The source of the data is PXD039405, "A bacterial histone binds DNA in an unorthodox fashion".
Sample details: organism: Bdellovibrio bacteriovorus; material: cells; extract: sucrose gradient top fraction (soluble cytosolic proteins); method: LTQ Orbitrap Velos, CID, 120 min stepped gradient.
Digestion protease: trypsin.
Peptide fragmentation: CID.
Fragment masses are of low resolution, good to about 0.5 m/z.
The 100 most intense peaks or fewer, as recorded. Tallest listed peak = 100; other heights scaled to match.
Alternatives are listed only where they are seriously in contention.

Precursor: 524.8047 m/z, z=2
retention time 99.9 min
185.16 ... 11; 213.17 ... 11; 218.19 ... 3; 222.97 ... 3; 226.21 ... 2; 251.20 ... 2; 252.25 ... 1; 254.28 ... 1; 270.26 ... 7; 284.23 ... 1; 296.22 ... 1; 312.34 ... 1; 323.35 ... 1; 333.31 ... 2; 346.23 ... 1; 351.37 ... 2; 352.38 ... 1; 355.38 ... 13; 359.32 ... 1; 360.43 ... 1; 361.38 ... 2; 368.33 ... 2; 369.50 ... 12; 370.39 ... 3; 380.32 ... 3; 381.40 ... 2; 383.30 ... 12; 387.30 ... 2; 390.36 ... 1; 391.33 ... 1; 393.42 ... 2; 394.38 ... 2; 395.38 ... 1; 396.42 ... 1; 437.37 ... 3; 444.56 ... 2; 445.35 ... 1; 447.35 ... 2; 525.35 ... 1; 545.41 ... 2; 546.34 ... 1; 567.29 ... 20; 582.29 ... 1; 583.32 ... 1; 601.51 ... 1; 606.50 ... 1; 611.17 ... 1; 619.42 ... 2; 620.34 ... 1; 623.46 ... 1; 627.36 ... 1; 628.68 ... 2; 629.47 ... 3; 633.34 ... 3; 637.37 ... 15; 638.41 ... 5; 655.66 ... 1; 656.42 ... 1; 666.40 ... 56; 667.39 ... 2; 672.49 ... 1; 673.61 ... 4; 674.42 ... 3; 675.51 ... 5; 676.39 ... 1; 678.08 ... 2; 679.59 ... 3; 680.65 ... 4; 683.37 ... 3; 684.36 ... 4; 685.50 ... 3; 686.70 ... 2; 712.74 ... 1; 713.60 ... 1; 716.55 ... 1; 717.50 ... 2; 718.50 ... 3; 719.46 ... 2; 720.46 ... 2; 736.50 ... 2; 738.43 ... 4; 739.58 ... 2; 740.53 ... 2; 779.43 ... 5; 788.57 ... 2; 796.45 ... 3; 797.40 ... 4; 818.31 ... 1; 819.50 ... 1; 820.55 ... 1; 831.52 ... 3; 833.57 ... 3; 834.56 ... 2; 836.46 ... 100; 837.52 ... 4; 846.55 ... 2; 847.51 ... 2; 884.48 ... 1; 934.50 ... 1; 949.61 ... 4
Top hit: VIGIVFSDAK, 99%
Mods: none | Chemical formula: C49H81N11O14 | Explained intensity: 57% | Organism: Bdellovibrio bacteriovorus | Observed mass: 1047.595 Da | Order taken from the database: S7-D8, A9-K10
Peaks accounted for: 836.46 is y8+, 666.40 is y6+, 567.29 is y5+, 355.38 is a4+, 383.30 is b4+, 185.16 is a2+, 213.17 is b2+, 270.26 is b3+, 779.43 is y7+, 837.52 is y8+ isotope, 949.61 is y9+, 831.52 is b8+, 218.19 is y2+, 629.47 is b6+, 667.39 is y6+ isotope